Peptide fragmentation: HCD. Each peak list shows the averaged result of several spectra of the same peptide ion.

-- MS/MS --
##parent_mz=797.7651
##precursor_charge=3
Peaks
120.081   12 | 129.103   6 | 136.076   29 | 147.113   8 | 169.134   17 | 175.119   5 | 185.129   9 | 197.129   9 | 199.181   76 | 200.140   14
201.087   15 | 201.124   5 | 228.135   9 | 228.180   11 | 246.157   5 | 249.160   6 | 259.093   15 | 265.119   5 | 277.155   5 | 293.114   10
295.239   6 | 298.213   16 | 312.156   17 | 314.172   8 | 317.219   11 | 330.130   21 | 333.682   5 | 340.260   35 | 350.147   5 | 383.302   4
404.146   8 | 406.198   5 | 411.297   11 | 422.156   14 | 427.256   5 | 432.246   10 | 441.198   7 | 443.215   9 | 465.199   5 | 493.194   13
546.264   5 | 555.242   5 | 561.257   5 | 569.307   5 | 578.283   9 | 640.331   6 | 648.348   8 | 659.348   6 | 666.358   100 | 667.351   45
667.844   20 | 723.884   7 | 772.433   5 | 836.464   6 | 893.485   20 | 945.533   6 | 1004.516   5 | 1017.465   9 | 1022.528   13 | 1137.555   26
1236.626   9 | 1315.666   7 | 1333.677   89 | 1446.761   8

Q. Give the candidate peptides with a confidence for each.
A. LLILAEEYLPVDEGGIPHDGLK (almost certain)

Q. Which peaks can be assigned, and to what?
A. 666.358 -> y6+; 1333.677 -> y13+; 199.181 -> a2+; 667.351 -> y6+ 13C; 340.260 -> b3+; 136.076 -> imm Y; 1137.555 -> y11+; 330.130 -> internal-AEE; 893.485 -> y9+; 169.134 -> internal-PV-CO; 312.156 -> internal-PVD; 298.213 -> internal-ILA; 201.087 -> internal-AE; 259.093 -> internal-EE; 422.156 -> internal-EEY; 1022.528 -> y10+; 493.194 -> internal-AEEY; 411.297 -> internal-LILA; 317.219 -> y3+; 293.114 -> internal-EY; 432.246 -> y4+; 443.215 -> internal-LAEE; 228.135 -> internal-GGI; 185.129 -> internal-LA; 197.129 -> internal-PV; 1236.626 -> y12+; 648.348 -> y6-H2O+; 1446.761 -> y14+; 147.113 -> y1+; 404.146 -> internal-EEY-H2O; 314.172 -> internal-LAE; 441.198 -> internal-PVDE; 1315.666 -> y13-H2O+; 723.884 -> y14++; 129.103 -> y1-H2O+; 836.464 -> y8+; 249.160 -> internal-YL-CO; 945.533 -> b8+; 427.256 -> internal-ILAE; 333.682 -> y6++; 350.147 -> internal-PHD; 265.119 -> internal-EY-CO; 555.242 -> internal-PVDEGG; 277.155 -> internal-YL; 406.198 -> internal-EYL; 1004.516 -> y10-H2O+; 569.307 -> y5+

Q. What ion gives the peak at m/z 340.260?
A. m/z 340.260 is assigned as b3+, that is, the first 3 residues (LLI), charge 1+.

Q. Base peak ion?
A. For m/z 666.358, the assignment is y6+: the last 6 residues (PHDGLK), charge 1+.

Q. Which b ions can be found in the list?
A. b3 and b8.

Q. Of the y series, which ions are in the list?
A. y1, y3, y4, y5, y6, y8, y9, y10, y11, y12, y13 and y14.